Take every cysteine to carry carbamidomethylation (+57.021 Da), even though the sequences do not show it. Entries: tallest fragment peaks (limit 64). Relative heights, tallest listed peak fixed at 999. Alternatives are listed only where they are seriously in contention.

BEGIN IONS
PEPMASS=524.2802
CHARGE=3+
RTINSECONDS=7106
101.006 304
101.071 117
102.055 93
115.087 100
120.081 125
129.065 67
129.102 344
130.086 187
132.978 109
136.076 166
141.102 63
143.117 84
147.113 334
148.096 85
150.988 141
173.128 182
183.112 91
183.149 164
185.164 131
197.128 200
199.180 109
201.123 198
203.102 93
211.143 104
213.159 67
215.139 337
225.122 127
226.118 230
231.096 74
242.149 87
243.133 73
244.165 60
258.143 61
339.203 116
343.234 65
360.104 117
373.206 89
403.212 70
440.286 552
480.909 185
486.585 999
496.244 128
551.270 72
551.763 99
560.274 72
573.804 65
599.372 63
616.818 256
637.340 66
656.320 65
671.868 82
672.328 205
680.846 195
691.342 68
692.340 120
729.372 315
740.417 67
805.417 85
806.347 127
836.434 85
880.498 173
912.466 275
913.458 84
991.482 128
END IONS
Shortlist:
#1 LPQLQGEIERMEK (99%)
Chemical formula: C67H115N19O22S
Theoretical neutral mass: 1569.8185 Da
Intensity explained: 44%
Backbone bonds with an ion: 8 of 12
From protein: Nesprin-2 (SYNE2, Q8WXH0)
Order taken from the database: G6-E7, E9-E12
Fragment matches:
486.585  y12^3
129.102  y1-H2O
147.113  y1
729.372  y12^2
616.818  y10^2
672.328  y11-NH3^2
680.846  y11^2
130.086  y1-NH3
183.149  a2
496.244  y8^2
991.482  y8
692.340  y5
101.071  imm(Q)
339.203  b3
211.143  b2
551.763  y9-NH3^2
102.055  imm(E)
805.417  y6
551.270  y9-H2O^2
560.274  y9^2
403.212  y6^2
258.143  y2-H2O

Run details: The sample was obtained from Homo sapiens. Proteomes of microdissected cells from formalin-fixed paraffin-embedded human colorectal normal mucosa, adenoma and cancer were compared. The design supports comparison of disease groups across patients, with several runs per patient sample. Sample conditions: material: colorectal tissue, microdissected cells (FFPE); clinical group: adenoma. Digestion protease: trypsin. The technique used to fragment the peptides was HCD.